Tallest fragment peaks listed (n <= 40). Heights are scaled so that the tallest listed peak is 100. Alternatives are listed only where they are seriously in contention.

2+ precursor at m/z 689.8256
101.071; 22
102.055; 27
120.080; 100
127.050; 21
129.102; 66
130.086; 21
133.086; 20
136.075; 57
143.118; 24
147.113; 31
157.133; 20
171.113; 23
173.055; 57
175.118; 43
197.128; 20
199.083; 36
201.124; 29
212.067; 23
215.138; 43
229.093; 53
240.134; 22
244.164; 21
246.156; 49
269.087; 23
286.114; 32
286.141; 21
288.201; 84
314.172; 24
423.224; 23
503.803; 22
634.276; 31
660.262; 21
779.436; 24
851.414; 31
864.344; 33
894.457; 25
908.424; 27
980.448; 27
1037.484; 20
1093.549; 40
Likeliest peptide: no reliable match

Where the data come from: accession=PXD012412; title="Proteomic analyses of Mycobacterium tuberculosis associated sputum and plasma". Species listed for the study: Mycobacterium tuberculosis and Homo sapiens. The sample: extract: FASP tryptic digest. The digestion used trypsin. Fragmentation was carried out by HCD, with Q Exactive as the instrument.